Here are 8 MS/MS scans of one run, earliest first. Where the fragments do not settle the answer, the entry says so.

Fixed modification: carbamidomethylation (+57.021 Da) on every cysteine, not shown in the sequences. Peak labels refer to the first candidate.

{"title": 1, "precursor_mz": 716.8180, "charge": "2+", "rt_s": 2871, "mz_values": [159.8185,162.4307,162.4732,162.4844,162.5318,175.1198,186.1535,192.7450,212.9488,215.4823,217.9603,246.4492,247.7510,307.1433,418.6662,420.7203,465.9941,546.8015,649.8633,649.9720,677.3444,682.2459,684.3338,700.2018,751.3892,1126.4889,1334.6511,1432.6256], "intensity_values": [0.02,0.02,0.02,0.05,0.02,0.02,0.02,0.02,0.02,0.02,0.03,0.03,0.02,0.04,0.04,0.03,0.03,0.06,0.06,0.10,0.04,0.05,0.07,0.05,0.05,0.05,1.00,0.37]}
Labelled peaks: y2 = 307.1433 | y6 = 751.3892 | b6 = 682.2459 | b10 = 1126.4889 | precursor = 1432.6256
Candidate sequences:
1. RASS(ph)EAPSFLCK [less likely, 20%]
2. RAS(ph)SEAPSFLCK [less likely, 15%]
The fragments leave the site open.

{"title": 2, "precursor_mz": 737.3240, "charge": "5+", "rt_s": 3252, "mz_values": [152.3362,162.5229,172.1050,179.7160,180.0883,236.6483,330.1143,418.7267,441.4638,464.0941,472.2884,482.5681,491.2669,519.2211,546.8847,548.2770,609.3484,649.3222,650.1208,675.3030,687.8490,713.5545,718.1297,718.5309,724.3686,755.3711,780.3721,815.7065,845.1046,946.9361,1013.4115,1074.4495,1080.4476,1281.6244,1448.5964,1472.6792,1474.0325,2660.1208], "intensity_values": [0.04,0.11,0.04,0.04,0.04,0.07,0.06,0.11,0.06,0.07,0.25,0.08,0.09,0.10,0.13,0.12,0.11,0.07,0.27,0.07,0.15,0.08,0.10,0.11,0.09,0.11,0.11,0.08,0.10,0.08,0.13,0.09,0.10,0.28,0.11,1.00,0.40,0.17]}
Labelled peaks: none made
Candidate sequences: unknown

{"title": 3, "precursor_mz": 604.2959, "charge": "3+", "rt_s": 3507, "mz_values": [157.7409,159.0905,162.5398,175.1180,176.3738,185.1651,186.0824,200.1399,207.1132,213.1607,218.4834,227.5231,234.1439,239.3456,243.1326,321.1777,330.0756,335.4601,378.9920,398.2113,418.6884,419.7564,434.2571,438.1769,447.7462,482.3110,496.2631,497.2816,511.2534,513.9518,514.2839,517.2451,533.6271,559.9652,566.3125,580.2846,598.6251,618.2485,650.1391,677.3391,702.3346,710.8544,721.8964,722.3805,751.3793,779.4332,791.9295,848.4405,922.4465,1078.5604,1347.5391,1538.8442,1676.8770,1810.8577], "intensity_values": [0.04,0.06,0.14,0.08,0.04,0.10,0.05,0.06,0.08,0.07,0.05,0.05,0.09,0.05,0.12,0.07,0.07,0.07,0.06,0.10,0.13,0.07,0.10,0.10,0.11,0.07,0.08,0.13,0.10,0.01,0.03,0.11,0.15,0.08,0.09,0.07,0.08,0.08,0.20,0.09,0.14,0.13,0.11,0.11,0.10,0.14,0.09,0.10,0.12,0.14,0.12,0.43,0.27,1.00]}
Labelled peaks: none made
Candidate sequences: unknown

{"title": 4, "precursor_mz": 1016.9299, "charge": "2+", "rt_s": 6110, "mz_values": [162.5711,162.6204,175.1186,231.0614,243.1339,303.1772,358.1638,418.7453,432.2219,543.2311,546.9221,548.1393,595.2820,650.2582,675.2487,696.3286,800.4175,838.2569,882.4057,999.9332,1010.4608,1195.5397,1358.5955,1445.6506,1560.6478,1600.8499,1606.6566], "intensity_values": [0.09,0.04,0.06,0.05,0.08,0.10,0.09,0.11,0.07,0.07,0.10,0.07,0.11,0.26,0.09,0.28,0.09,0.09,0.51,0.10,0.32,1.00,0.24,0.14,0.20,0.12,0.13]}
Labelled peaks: none made
Candidate sequences: not identified

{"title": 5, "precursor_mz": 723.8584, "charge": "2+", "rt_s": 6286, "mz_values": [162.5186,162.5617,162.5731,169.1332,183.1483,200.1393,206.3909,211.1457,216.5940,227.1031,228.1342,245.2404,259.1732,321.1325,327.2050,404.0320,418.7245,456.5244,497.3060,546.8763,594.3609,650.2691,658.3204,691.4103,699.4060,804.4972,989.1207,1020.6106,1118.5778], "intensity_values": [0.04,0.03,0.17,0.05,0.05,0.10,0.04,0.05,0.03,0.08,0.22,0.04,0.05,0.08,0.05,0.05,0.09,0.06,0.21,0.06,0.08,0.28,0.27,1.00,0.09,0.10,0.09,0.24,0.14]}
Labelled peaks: y5 = 497.3060 | y6 = 594.3609 | y7 = 691.4103 | y8 = 804.4972 | b7-98 = 658.3204 | int(LP-28) = 183.1483 | int(LP) = 211.1457
Candidate sequences:
1. SMSGS(ph)LLPPPPGVK [about even, 45%]
2. S(ph)MSGSLLPPPPGVK [less likely, 25%]
3. SMS(ph)GSLLPPPPGVK [less likely, 20%]
The fragments leave the site open.
From protein: Adaptin ear-binding coat-associated protein 2-like (LOC113090483, A0A6P6NTY1) | Residues: 182-195

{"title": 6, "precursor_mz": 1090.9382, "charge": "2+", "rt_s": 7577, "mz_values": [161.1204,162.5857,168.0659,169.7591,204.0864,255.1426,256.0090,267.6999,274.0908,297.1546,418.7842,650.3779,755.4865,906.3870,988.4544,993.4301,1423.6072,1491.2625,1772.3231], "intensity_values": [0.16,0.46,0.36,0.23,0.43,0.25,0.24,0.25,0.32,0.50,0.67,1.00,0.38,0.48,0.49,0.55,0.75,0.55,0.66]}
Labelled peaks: y7 = 906.3870 | y8 = 993.4301 | y12 = 1423.6072 | b3-98 = 297.1546
Candidate sequences:
1. NLS(ph)FSEDSDLSCDDVLER [about even, 40%]
2. NLSFS(ph)EDSDLSCDDVLER [less likely, 15%]
The fragments leave the site open.

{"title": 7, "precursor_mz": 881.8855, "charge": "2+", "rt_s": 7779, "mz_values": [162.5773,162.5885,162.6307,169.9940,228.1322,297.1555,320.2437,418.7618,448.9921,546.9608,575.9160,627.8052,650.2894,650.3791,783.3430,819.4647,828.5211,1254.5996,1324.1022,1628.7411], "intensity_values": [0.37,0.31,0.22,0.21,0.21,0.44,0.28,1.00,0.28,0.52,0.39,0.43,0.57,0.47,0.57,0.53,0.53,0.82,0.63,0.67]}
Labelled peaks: y6 = 783.3430 | y10 = 1254.5996 | y10(2+) = 627.8052 | b2 = 228.1322 | b3-98 = 297.1555
Candidate sequences:
1. NLS(ph)NPQFVDSFVCR [more likely than not, 80%]

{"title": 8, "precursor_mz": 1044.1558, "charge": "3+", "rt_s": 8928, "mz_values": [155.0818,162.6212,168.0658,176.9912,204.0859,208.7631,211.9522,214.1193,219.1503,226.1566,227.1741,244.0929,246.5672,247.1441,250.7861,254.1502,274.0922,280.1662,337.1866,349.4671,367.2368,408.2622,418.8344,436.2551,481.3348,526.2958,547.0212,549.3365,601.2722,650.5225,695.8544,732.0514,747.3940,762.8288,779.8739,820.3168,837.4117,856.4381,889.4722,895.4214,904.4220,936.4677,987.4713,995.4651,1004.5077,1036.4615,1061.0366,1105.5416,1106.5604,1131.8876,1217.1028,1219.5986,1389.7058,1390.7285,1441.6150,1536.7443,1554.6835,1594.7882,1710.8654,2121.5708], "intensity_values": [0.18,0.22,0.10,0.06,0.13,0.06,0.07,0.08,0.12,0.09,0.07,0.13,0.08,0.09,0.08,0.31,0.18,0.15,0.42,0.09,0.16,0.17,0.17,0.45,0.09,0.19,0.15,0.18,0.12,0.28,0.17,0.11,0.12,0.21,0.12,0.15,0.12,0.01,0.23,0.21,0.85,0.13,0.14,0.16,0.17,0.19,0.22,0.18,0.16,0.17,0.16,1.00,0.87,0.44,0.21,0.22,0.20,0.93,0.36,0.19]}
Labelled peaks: none made
Candidate sequences: unassigned

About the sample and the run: The sample was prepared from Carassius carassius. The study asks how protein phosphorylation in the brain and liver of the anoxia-tolerant crucian carp changes during anoxia and reoxygenation. Fish were kept 5 days in normoxia, 5 days in anoxia, or 5 days in anoxia followed by 1 day of reoxygenation, and phosphopeptides were quantified label-free. This deposit holds only brain runs. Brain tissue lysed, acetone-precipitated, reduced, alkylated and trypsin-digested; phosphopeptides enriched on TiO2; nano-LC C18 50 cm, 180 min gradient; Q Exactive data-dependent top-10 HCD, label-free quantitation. The sample: material: brain; extract: phosphopeptides (TiO2 enrichment). The digestion used trypsin. The spectra were recorded on Q Exactive.